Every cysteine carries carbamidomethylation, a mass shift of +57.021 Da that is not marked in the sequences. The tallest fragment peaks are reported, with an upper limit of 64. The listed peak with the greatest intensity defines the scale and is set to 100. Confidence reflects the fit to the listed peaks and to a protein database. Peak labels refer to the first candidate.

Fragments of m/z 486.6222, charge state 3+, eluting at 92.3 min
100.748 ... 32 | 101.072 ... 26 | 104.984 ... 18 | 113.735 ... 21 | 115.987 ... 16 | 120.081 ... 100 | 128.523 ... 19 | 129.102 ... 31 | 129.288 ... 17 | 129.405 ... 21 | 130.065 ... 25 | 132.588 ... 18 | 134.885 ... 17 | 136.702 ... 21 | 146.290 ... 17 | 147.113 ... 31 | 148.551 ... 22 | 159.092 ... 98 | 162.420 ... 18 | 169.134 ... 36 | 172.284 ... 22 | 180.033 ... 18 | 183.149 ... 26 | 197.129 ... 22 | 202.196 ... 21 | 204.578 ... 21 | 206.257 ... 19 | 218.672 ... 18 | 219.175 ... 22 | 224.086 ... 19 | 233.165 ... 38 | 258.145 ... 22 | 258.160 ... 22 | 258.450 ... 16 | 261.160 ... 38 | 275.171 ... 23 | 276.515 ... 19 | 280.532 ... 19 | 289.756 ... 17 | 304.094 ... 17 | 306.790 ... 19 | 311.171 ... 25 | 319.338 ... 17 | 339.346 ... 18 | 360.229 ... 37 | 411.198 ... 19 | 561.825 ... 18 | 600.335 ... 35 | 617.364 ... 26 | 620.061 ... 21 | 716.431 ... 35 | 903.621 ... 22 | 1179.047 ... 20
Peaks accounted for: 147.113 is y1; 275.171 is y2; 617.364 is y5; 716.431 is y6; 261.160 is b2; 360.229 is b3; 129.102 is y1-H2O; 258.145 is y2-NH3; 600.335 is y5-NH3; 233.165 is a2; 101.072 is immonium Q; 120.081 is immonium F; 159.092 is immonium W
Assignment: IFVWPVVQTLQK
Confidence: 99%
Close rivals: -
Mods: none
Molecular formula: C72H112N16O16
Calculated monoisotopic mass: 1456.8442 Da
Mass error: +0.4 ppm
Bonds covered: 6 of 11
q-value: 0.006

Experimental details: Proteins were proteolysed with trypsin. Recorded on Q Exactive.